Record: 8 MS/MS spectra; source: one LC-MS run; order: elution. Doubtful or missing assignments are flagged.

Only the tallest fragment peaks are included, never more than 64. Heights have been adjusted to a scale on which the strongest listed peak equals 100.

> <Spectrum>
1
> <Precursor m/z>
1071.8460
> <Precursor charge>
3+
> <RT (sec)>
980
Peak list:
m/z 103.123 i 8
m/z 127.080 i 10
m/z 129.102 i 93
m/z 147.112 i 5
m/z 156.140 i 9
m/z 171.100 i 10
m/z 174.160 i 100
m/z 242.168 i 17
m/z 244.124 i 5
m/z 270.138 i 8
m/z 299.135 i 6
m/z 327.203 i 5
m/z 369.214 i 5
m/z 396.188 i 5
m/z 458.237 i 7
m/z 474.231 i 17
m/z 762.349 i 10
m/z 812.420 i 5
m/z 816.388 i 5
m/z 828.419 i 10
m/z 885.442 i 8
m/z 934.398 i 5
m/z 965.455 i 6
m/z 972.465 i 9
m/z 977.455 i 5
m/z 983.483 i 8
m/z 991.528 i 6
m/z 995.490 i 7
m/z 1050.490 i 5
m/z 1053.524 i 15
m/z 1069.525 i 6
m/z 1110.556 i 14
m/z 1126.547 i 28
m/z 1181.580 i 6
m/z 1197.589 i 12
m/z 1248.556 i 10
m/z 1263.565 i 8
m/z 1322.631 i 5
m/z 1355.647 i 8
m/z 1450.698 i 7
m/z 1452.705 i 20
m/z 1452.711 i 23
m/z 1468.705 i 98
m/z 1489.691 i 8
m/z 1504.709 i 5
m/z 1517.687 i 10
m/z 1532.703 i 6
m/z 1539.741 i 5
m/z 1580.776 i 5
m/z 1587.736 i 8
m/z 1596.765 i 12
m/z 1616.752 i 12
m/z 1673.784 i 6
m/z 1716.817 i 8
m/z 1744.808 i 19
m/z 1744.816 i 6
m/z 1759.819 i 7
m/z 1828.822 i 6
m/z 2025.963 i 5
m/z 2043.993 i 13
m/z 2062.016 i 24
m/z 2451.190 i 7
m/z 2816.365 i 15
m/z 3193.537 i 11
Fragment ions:
* 299.135 = b4+
* 396.188 = b5+
* 474.231 = y4+
* 816.388 = b18++
* 828.419 = y8+
* 885.442 = y9+
* 972.465 = y10+
* 1069.525 = y11+
* 1126.547 = y12+
* 1181.580 = y26-NH3++
* 1197.589 = y13+
* 1263.565 = b14+
* 1355.647 = y15+
* 1504.709 = a17+
* 1532.703 = b17+
* 1759.819 = b20+
* 2062.016 = y23-H2O+
Ranking:
1. GPSGPP[Oxidation]GPDGNKGEP[Oxidation]GVVGAVGTAGPSGPSGLP[Oxidation]GER - 35%
2. something else - 65%

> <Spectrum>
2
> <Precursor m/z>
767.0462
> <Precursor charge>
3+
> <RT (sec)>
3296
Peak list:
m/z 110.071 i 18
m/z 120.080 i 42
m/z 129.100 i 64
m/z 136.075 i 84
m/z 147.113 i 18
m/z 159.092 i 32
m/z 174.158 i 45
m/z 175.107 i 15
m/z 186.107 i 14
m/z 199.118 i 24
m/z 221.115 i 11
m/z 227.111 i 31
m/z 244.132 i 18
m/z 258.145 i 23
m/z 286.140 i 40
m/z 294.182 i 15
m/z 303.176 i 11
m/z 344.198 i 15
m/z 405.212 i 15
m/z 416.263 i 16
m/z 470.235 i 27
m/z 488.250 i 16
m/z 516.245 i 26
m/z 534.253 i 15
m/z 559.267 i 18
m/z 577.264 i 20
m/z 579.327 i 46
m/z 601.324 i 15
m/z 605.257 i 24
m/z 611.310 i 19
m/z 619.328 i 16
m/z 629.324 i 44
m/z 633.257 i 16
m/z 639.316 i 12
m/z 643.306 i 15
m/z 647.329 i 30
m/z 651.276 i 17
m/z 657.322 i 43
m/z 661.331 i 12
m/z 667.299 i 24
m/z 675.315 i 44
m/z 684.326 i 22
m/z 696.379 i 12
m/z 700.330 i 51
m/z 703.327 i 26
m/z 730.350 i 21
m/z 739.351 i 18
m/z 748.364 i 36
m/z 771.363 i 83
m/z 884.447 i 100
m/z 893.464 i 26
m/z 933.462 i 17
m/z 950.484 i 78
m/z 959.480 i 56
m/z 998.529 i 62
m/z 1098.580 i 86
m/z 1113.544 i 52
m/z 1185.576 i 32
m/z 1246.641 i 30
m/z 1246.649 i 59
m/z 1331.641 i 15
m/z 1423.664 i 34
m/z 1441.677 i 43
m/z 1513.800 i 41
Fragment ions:
* 136.075 = Imm-Y
* 159.092 = Imm-W
* 303.176 = y2+
* 405.212 = internal-YLQ
* 416.263 = y3+
* 488.250 = internal-PGYGL
* 579.327 = y4+
* 661.331 = y10-H2O++
* 748.364 = y5-NH3+
* 771.363 = y12++
* 893.464 = y6+
* 933.462 = y7-NH3+
* 950.484 = y7+
* 959.480 = b10+
* 1113.544 = y8+
* 1185.576 = b12+
Ranking:
1. APGYGLVVSDPEYGQWYLQR selected as M+1 - 90%
Share of listed intensity explained: 30% | Cleavages seen: 8 of 19 | Order not fixed by the main ion series: A1-V8, S9-D10, P11-E12, Q15-W16, Q19-R20

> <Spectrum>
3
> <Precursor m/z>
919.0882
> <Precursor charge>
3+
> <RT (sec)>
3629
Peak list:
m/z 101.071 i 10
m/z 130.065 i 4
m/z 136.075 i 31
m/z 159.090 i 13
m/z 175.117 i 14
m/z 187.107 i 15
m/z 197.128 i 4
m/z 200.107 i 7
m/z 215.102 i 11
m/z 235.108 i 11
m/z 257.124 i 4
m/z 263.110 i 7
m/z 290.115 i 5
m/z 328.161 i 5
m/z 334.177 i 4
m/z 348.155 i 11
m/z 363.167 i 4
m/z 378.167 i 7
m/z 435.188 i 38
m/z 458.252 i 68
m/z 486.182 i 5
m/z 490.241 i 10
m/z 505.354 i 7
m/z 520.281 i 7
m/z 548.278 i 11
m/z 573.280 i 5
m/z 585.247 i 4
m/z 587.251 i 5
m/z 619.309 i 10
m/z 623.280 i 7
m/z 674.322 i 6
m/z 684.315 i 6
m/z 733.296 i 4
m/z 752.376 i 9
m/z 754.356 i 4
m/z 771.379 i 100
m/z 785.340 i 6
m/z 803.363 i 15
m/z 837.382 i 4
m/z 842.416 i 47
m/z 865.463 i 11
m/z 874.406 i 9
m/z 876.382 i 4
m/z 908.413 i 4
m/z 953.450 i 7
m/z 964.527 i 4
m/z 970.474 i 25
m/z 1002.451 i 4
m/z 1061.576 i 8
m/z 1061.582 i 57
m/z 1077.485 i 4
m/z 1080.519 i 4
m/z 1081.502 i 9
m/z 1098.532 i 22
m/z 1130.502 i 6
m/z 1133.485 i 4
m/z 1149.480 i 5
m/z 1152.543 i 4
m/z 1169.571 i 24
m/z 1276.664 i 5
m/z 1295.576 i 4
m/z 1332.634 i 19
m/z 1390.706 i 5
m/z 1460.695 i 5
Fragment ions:
* 101.071 = Imm-Q
* 136.075 = Imm-Y
* 159.090 = Imm-W
* 175.117 = y1+
* 187.107 = a2+
* 215.102 = b2+
* 235.108 = internal-YA
* 257.124 = internal-QQ
* 290.115 = internal-AW[Dioxidation]
* 328.161 = internal-AQQ
* 334.177 = internal-YGI
* 363.167 = internal-QYA
* 378.167 = b3+
* 435.188 = b4+
* 458.252 = y3+
* 548.278 = b5+
* 573.280 = y4+
* 619.309 = b6+
* 674.322 = y5+
* 754.356 = y6-NH3+
* 771.379 = y6+
* 837.382 = b7+
* 842.416 = y7+
* 908.413 = b8+
* 953.450 = y8-NH3+
* 970.474 = y8+
* 1080.519 = y9-H2O+
* 1081.502 = y9-NH3+
* 1098.532 = y9+
* 1152.543 = y10-NH3+
* 1169.571 = y10+
* 1295.576 = b11+
* 1332.634 = y11+
* 1460.695 = y12+
Ranking:
1. DVYGIAW[Dioxidation]ASNWQYAQQAPTDPWR - 90%
Mass error: -1.3 ppm | Share of listed intensity explained: 70% | Cleavages seen: 18 of 22 | Order not fixed by the main ion series: D1-V2, S9-W11, P21-W22

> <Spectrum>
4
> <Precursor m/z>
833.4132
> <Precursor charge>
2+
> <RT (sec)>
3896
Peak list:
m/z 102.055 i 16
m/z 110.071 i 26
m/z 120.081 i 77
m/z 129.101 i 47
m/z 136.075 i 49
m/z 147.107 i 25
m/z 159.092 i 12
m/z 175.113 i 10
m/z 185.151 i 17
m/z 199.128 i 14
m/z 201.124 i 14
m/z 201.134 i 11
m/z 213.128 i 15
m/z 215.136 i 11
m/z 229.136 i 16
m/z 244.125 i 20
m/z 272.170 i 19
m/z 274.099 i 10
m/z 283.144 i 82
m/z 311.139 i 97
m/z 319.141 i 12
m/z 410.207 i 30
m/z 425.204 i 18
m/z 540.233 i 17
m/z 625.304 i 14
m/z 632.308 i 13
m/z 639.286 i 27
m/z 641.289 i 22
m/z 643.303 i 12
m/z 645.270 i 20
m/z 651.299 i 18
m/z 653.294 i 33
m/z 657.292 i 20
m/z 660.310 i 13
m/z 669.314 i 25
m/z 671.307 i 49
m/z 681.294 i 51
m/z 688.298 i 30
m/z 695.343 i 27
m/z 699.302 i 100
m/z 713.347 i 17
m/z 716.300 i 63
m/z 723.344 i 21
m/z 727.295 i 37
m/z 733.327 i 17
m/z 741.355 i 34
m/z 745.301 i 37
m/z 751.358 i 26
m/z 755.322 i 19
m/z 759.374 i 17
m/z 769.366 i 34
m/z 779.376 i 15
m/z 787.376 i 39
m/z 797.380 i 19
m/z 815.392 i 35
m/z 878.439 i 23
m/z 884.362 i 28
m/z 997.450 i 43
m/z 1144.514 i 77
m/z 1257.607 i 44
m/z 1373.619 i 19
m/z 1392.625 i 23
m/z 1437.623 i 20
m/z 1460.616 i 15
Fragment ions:
* 102.055 = Imm-E
* 120.081 = Imm-F
* 129.101 = y1-H2O+
* 136.075 = Imm-Y
* 244.125 = y2-H2O+
* 425.204 = y3+
* 540.233 = y4+
* 641.289 = y5+
* 755.322 = y6+
* 759.374 = y12++
* 884.362 = y7+
* 997.450 = y8+
* 1144.514 = y9+
* 1257.607 = y10+
Ranking:
1. FFIIFLENTDYDK selected as M+1 - 99%
Share of listed intensity explained: 26% | Cleavages seen: 9 of 12 | Order not fixed by the main ion series: F2-I3, Y11-K13

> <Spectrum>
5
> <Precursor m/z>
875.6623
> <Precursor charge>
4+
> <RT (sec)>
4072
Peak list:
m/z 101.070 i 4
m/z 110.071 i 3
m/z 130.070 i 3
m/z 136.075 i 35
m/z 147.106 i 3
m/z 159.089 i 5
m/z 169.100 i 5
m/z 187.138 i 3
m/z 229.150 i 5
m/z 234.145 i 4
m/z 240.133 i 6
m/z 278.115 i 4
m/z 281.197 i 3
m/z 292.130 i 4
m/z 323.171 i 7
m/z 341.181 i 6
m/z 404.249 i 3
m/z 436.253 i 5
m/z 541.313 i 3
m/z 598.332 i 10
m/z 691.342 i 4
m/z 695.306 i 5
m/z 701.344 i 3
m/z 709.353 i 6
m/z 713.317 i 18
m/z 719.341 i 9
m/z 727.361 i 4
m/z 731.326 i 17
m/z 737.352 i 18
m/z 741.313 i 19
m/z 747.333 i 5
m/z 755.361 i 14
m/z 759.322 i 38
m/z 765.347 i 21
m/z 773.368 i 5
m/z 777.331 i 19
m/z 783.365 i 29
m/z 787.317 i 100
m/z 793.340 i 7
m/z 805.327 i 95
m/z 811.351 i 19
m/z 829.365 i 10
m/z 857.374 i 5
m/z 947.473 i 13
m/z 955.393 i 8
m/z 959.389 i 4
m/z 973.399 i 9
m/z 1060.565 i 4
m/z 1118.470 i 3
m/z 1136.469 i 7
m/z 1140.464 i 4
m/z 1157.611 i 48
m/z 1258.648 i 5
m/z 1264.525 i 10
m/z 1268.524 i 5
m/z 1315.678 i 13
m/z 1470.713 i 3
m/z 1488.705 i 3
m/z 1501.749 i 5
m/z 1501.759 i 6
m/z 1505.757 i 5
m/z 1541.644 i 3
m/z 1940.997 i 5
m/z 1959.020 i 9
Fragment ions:
* 101.070 = Imm-Q
* 110.071 = Imm-H
* 136.075 = Imm-Y
* 159.089 = Imm-W
* 234.145 = y2+
* 240.133 = internal-PAA
* 341.181 = internal-PAAT
* 404.249 = y4+
* 541.313 = y5+
* 598.332 = y6+
* 947.473 = y8+
* 955.393 = b7-H2O+
* 973.399 = b7+
* 1060.565 = y9+
* 1118.470 = b8-H2O+
* 1136.469 = b8+
* 1157.611 = y10+
* 1258.648 = y11+
* 1264.525 = b9+
* 1315.678 = y12+
* 1470.713 = y25++
* 1505.757 = y13+
* 1541.644 = b11+
* 1940.997 = y18-H2O+
* 1959.020 = y18+
Ranking:
1. EEDWHLYYQYNPAATIW[Trp->Kynurenin]GTPLYWGHAVSK - 80%
2. something else - 20%

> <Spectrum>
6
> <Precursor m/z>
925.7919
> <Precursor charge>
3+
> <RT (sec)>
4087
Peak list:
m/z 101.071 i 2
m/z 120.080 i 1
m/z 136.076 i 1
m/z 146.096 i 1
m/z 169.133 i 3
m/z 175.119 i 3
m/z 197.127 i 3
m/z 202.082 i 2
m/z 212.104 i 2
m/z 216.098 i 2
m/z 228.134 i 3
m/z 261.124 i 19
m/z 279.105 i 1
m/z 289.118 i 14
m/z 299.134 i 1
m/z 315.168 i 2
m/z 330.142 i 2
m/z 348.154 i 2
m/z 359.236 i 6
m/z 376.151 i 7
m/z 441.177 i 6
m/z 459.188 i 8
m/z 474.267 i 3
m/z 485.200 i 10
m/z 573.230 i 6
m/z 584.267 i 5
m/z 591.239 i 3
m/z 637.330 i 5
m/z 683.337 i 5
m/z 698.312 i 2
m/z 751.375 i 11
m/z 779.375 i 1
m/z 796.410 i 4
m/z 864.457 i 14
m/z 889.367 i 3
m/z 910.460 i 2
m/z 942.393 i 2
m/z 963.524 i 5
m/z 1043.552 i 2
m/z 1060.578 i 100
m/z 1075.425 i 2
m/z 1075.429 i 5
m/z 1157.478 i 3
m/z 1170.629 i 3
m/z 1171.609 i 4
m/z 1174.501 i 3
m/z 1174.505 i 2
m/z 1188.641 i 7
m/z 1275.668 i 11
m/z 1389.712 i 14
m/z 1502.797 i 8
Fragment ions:
* 101.071 = Imm-Q
* 120.080 = Imm-F
* 136.076 = Imm-Y
* 169.133 = internal-PV-CO
* 175.119 = y1+
* 197.127 = internal-PV
* 202.082 = internal-NS
* 212.104 = internal-NP
* 216.098 = internal-TN
* 228.134 = internal-LN
* 261.124 = a2+
* 289.118 = b2+
* 299.134 = internal-PNS
* 315.168 = internal-LNS
* 330.142 = internal-NSQ
* 348.154 = a3+
* 359.236 = y3+
* 376.151 = b3+
* 459.188 = b4-H2O+
* 474.267 = y4+
* 485.200 = internal-PNSAD
* 573.230 = b5-H2O+
* 584.267 = internal-PNSADV
* 591.239 = b5+
* 637.330 = y5+
* 751.375 = y6+
* 864.457 = y7+
* 889.367 = b8+
* 942.393 = b9-H2O+
* 963.524 = y8+
* 1043.552 = y9-NH3+
* 1060.578 = y9+
* 1075.429 = b10+
* 1157.478 = b11-NH3+
* 1170.629 = y10-H2O+
* 1171.609 = y10-NH3+
* 1174.501 = b11+
* 1188.641 = y10+
* 1275.668 = y11+
* 1389.712 = y12+
* 1502.797 = y13+
Ranking:
1. [Delta:H(2)C(2)]-DFSTNPNSADVVLNSQPVLNYDALR - 85%
2. something else - 15%
Mass error: +1.0 ppm | Share of listed intensity explained: 92% | Cleavages seen: 18 of 24 | Order not fixed by the main ion series: D1-F2, T4-N5, P6-S8, A9-D10, A23-L24

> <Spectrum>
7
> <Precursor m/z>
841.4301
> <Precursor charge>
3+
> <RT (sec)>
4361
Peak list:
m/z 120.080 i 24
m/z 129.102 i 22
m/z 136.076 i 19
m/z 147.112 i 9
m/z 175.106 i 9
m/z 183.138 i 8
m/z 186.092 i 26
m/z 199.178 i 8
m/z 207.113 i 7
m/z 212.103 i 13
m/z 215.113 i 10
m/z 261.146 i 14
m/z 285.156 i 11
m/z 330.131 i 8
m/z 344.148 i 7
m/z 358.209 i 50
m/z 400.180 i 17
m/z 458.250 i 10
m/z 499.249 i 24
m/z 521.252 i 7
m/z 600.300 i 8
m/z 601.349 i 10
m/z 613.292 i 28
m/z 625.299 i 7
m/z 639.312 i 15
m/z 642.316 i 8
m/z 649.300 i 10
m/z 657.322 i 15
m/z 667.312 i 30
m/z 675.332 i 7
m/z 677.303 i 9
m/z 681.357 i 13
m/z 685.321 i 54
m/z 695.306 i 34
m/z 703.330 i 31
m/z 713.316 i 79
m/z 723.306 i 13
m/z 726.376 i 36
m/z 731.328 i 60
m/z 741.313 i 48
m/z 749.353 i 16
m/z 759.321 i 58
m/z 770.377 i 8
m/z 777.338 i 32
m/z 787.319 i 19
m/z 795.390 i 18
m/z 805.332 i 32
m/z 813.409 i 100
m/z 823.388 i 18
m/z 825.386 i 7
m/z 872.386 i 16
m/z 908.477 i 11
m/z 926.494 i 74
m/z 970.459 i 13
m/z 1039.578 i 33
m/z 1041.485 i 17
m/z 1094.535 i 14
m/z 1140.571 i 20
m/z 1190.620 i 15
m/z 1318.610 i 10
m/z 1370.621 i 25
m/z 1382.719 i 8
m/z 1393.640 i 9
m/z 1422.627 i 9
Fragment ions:
* 129.102 = y1-H2O+
* 147.112 = y1+
* 285.156 = b3+
* 330.131 = internal-VDD
* 344.148 = internal-DDL
* 358.209 = y3+
* 400.180 = b4+
* 499.249 = b5+
* 600.300 = b6+
* 613.292 = y6+
* 726.376 = y7+
* 795.390 = y8-H2O+
* 813.409 = y8+
* 908.477 = y9-H2O+
* 926.494 = y9+
* 970.459 = b9+
* 1039.578 = y10+
* 1041.485 = b10+
* 1140.571 = b11+
* 1370.621 = b13+
* 1382.719 = y13+
Ranking:
1. ANVDVTNQQAVDDLLLSLD[Dehydrated]GTPNK - 50%
2. ANVDVTNQQAVDDLLLSLDGT[Dehydrated]PNK - 40%

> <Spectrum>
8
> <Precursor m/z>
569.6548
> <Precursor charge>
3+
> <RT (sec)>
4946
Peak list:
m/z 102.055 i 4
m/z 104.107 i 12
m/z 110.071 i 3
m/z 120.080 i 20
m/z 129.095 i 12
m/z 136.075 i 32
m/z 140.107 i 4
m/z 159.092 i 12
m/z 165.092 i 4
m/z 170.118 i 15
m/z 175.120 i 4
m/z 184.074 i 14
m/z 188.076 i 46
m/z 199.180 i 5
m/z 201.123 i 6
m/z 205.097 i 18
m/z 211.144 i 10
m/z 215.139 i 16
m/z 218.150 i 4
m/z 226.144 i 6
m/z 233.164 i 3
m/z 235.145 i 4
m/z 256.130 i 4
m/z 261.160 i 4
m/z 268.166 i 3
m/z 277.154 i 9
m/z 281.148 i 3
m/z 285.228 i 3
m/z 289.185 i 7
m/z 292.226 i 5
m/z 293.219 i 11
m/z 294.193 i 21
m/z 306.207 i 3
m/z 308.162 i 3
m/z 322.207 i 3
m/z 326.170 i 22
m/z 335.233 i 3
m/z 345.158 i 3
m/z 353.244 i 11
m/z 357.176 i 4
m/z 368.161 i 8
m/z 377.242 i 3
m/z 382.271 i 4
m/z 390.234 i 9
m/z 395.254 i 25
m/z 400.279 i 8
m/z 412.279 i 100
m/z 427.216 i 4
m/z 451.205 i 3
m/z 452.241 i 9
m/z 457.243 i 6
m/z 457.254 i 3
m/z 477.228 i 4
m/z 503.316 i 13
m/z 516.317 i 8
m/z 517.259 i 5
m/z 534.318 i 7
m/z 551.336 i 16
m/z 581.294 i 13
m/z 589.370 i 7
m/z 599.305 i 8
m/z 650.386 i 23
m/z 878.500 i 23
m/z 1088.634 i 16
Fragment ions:
* 102.055 = a1+
* 120.080 = Imm-F
* 201.123 = y2-NH3+
* 215.139 = a2+
* 218.150 = y2+
* 289.185 = y3+
* 326.170 = b3-H2O+
* 390.234 = y4+
* 427.216 = internal-TPLD
* 503.316 = y5+
* 599.305 = b6-H2O+
* 650.386 = y6+
* 878.500 = y8+
* 1088.634 = y10+
Ranking:
1. EITATTPLDIFLTAAK selected as M+2 - 90%
Share of listed intensity explained: 25% | Cleavages seen: 7 of 15 | Order not fixed by the main ion series: E1-T6, P7-L8, D9-I10, A15-K16

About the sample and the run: The digestion used trypsin.